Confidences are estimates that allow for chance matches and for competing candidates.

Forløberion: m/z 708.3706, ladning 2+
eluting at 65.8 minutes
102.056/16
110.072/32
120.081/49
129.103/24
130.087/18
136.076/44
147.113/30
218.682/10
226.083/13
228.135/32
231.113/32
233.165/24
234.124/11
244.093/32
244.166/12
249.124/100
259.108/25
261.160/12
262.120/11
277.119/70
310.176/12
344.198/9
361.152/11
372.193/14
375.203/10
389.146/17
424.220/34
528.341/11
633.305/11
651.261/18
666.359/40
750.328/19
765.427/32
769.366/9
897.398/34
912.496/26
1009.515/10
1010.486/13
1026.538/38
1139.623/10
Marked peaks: 249.12 is a2; 277.12 is b2; 120.08 is Imm-F; 136.08 is Imm-Y; 666.36 is y4; 1026.54 is y7; 424.22 is y3; 765.43 is y5; 228.14 is int. IN; 147.11 is y1; 912.50 is y6; 259.11 is b2-18; 233.17 is int. FI-28; 129.10 is y1-18; 130.09 is y1-17; 102.06 is a1; 372.19 is b3-18; 261.16 is int. FI; 310.18 is y2; 262.12 is int. NF; 234.12 is int. NF-28; 633.31 is b5-18; 1139.62 is y8; 1009.52 is y7-17; 375.20 is int. FIN
Likeliest peptide: EFINFVK(gg)NYK
Chance of being right: 0.99
Lower-ranked matches: -
Modifications: a diglycine remnant of ubiquitin on K7 | Formula: C67H98N16O18 | Calculated monoisotopic mass: 1414.7245 Da | Backbone bonds with an ion: 8 of 9 | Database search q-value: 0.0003 | Protein match: NPC intracellular cholesterol transporter 1 (NPC1, O15118) | Position in protein: 586-595 | Taxon: Homo sapiens | Residues whose order the peaks leave open: E1-F2
Looks chimeric with: ENYLFVC(cam)SC(cam)PK, charge 2, m/z 708.82; its peaks: 244.09 is b2; 244.17 is y2; 651.26 is y5; 750.33 is y6; 897.40 is y7; 1010.49 is y8

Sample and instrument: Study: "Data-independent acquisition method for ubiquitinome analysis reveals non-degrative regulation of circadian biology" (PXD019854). Taxonomy: Homo sapiens. Conditions of this sample: strain: U2OS; material: cells; treatment: MG132 (proteasome inhibitor); dose: 10 µM; time: 4 h; medium: DMEM with 10% fetal bovine serum; extract: diGly (K-ε-GG) antibody enrichment; fraction: pool P2. Proteins were subjected to digestion with trypsin. Instrument: Q Exactive, HCD.